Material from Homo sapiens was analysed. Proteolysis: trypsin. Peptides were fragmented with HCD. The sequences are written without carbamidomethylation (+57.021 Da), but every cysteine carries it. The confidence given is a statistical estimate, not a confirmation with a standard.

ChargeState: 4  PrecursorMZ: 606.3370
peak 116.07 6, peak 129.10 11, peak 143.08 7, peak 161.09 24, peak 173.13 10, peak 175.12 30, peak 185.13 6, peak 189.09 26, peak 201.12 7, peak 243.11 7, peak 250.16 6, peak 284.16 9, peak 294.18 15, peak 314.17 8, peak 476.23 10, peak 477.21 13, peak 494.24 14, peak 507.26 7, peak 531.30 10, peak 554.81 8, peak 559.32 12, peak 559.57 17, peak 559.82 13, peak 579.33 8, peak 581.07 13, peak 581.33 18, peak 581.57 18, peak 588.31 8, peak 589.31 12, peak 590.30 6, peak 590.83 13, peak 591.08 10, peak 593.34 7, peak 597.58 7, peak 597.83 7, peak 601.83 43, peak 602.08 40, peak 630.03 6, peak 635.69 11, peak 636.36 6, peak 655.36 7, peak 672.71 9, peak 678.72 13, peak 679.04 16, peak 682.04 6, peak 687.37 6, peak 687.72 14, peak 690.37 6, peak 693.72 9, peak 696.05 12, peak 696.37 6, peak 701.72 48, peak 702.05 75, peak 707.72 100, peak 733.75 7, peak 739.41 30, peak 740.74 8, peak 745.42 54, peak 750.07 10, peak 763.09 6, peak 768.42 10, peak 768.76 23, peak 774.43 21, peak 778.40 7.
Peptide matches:
- TSISEKARGLALTYSLRDRER (confidence 90%)
Theoretical neutral mass: 2421.3088 Da
Error: +4.2 ppm
Cleavages seen: 7 of 20
Taxon: Homo sapiens
Observed mass: 2421.319 Da
Peak labels: y1 (175.12) | y11++ (690.37) | y16+++ (635.69) | y17+++ (678.72) | y18+++ (707.72) | y19+++ (745.42) | y19++++ (559.32) | y20+++ (774.43) | y20++++ (581.07) | b2 (189.09) | b20+++ (750.07) | y9-H2O++ (589.31) | b3-H2O (284.16) | a2 (161.09) | p-H2O++++ (601.83) | p-NH3++++ (602.08) | y19++++ iso1 (559.57) | y19++++ iso2 (559.82) | y20++++ iso1 (581.33) | y20++++ iso2 (581.57)